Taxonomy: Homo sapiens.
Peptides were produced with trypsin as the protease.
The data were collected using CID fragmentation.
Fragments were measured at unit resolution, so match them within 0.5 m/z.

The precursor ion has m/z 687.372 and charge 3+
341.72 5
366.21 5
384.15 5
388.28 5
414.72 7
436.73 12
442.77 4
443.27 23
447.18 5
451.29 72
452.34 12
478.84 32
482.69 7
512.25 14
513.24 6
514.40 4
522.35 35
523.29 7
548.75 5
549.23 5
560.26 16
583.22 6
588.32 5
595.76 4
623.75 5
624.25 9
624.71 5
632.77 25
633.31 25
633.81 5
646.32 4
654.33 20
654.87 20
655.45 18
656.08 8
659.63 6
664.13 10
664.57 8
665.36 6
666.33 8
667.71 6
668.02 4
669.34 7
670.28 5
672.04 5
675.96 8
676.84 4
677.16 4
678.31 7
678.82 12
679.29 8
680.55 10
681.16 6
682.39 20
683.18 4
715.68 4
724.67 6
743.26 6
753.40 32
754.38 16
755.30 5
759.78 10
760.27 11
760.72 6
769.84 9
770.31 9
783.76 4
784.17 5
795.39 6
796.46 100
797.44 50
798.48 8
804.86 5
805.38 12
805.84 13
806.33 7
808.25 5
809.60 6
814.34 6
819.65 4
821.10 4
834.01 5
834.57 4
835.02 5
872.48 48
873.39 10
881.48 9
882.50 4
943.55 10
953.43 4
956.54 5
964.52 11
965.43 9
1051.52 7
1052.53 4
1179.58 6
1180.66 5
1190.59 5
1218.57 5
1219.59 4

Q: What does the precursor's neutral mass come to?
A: Computed: 2059.094 Da. Method: (m/z − 1.00728) × 3.

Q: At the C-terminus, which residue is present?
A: It is lysine (K).

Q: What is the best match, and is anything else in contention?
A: (tmtpro)-SSGFLPASQQAC(cam)AK(tmtpro), 0.99

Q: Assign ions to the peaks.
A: {"451.29": "y1", "452.34": "y1 isotope", "522.35": "y2", "523.29": "y2 isotope", "548.75": "y7++", "632.77": "y9++", "654.33": "b10++", "682.39": "y3", "753.40": "y4", "754.38": "y4 isotope", "769.84": "b12++", "796.46": "b5", "797.44": "b5 isotope", "805.84": "b13++", "881.48": "y5", "882.50": "y5 isotope", "964.52": "b7", "1051.52": "b8", "1052.53": "b8 isotope", "1179.58": "b9", "1180.66": "b9 isotope"}

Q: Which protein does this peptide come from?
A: Transmembrane protein 214 (TMEM214, Q6NUQ4), residues 518 to 531.